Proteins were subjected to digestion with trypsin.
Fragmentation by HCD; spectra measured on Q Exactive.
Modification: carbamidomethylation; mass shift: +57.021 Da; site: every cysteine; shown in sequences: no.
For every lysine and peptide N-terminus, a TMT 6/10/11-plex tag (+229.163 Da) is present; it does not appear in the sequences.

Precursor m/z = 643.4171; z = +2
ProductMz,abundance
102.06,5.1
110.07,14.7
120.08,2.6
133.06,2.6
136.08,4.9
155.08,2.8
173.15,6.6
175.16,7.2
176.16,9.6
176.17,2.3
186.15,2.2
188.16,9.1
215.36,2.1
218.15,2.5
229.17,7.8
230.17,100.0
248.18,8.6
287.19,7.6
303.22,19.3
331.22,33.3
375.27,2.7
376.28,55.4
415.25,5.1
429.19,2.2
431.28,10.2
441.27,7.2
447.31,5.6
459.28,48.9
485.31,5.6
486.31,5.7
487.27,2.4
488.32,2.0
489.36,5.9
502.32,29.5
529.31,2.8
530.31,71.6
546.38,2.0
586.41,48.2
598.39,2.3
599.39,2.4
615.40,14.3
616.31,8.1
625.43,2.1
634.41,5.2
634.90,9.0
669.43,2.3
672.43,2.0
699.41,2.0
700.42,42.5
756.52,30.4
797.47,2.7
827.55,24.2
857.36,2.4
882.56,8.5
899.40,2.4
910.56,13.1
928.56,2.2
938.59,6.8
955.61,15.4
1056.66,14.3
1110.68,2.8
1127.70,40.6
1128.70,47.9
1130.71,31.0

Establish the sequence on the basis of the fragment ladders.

Precursor m/z 643.4171 at 2+ works out to 1284.820 Da neutral mass.

y ions, from the C-terminus, starting at water plus a proton (19.018):
y1 376.28: +357.26 = K(+229.16)
y2 489.36: +113.08 = L/I
y3 586.41: +97.05 = P
y5 756.52: +170.11 = a gap, perhaps A + V, or G + L/I
y6 827.55: +71.03 = A
y7 955.61: +128.06 = Q
Subtracting the last y ion from MH+: 330.22 = T with the terminal +229.16

b ions, from the N-terminus, starting at a proton (1.007):
b1 331.22: +330.21 = T with the terminal +229.16
b2 459.28: +128.06 = Q
b3 530.31: +71.03 = A
b5 700.42: +170.11 = a gap, perhaps A + V, or G + L/I
b6 797.47: +97.05 = P
b7 910.56: +113.09 = L/I
From the end of the b ladder to the whole peptide (MH+, less water): 357.26 = K(+229.16)

These steps get as far as TQA<170.11>PLK, leaving the gaps open. Read L as L or I.

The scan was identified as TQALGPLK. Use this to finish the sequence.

170.11: LG, 170.106 by calculation
Peptide mass: 1284.817 Da (calculated).

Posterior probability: 0.99
Peak annotations: 230.17 (whole tag), 530.31 (b3), 376.28 (y1), 459.28 (b2), 586.41 (y3), 700.42 (b5), 331.22 (b1), 756.52 (y5), 502.32 (a3), 827.55 (y6), 303.22 (a1), 955.61 (y7), 910.56 (b7), 431.28 (a2), 634.90 (precursor-17(2+)), 882.56 (a7), 441.27 (b2-18), 938.59 (y7-17), 489.36 (y2), 634.41 (precursor-18(2+)), 155.08 (internal GP), 797.47 (b6), 625.43 (y4-18)